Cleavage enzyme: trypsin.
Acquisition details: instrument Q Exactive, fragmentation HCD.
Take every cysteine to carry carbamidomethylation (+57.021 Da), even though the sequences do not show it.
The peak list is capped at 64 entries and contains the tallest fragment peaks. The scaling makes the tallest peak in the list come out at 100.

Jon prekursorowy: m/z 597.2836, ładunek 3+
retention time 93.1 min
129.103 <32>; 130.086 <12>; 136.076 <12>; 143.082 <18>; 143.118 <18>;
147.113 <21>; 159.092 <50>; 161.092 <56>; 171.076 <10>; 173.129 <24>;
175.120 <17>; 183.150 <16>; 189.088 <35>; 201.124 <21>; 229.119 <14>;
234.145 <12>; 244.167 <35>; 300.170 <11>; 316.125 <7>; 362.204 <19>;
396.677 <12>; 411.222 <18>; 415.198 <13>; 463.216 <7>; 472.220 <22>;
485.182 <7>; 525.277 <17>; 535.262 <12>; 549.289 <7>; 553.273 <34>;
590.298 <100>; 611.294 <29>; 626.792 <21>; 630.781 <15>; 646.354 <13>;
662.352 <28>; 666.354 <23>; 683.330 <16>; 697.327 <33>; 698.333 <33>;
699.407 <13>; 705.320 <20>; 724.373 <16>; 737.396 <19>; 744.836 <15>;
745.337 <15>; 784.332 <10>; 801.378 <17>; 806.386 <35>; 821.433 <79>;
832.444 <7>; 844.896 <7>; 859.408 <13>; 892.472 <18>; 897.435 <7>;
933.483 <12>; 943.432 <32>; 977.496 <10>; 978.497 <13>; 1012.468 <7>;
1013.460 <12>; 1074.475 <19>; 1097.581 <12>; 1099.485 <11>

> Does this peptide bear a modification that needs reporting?
No, none.

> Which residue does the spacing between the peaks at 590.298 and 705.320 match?
The separation is 115.022, consistent with aspartate (D) at residue mass 115.027.

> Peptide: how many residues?
It contains 15 residues.

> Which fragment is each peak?
m/z 147.11: y1
m/z 362.20: y3
m/z 590.30: y5
m/z 705.32: y6
m/z 943.43: y8
m/z 472.22: y8++
m/z 1074.48: y9
m/z 630.78: y10++
m/z 744.84: y12++
m/z 801.38: y13++
m/z 844.90: y14++
m/z 189.09: b2
m/z 129.10: y1-H2O
m/z 130.09: y1-NH3
m/z 463.22: y8-H2O++
m/z 171.08: b2-H2O
m/z 161.09: a2
m/z 415.20: int(DLW)
m/z 485.18: int(MHTD)
m/z 159.09: W immonium
m/z 745.34: y12++ iso1

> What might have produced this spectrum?
1. TSLDLWMHTDPMSQK - 0.99
Another precursor seems to contribute: GDARPAEIDSLWEISK [z=3] - y2 234.15, y5 662.35, b7 697.33, y8 977.50, b10 1012.47